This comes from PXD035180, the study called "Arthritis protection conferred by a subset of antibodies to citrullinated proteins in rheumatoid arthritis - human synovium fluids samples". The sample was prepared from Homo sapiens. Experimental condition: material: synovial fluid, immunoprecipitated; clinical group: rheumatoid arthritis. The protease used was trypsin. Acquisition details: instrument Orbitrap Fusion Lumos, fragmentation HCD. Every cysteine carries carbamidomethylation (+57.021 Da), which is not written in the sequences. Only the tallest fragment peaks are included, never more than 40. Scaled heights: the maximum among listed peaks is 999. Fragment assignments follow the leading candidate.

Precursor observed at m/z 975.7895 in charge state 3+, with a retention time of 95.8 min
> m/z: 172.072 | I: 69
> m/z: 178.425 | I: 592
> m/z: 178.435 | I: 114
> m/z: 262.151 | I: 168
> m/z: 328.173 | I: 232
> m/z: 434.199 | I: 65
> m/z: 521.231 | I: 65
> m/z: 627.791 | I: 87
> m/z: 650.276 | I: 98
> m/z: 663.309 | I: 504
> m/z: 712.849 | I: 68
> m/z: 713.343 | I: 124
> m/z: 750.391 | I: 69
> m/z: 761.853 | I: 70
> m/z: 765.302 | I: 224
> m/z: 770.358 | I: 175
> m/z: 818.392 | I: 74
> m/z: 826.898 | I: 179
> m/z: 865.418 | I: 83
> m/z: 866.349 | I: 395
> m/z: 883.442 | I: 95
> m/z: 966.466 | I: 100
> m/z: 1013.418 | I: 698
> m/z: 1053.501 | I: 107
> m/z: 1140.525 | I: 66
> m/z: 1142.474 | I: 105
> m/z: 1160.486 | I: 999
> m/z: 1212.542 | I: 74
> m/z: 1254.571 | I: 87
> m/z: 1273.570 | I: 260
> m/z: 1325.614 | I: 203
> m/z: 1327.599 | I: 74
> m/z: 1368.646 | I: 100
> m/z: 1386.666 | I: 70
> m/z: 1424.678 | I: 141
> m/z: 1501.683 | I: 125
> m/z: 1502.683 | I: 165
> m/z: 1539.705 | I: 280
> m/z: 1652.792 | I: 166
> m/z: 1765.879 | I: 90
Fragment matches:
y2 262.151
y4 434.199
y5 521.231
y6 650.276
y7 765.302
y8 866.349
y9 1013.418
y10 1160.486
y11 1273.570
y12 1386.666
y13 1501.683
b1 172.072
b2 328.173
b6 750.391
b7 865.418
b8 966.466
b9 1053.501
b10 1140.525
b11 1254.571
b11++ 627.791
b12 1325.614
b12++ 663.309
b13 1424.678
b13++ 712.849
b14 1539.705
b14++ 770.358
b15 1652.792
b15++ 826.898
b16 1765.879
b16++ 883.442
y10-H2O 1142.474
y12-H2O 1368.646
b15-NH3++ 818.392
y13 isotope 1502.683
Putative peptide: (+43.01)-QRPPDLDTSSNAVDLLFFTDESGDSR, 0.85; or something unlisted, 0.15
PTMs: carbamylation on the N-terminus
Calculated mass: 2924.3424 Da
Backbone bonds with an ion: 20 of 25
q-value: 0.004
Source protein: Complement C1r subcomponent (C1R, P00736)
Protein positions: 271-296
Protein's organism: Homo sapiens
Observed mass: 2924.347 Da
Order not fixed by the main ion series: P3-L6, G23-D24, S25-R26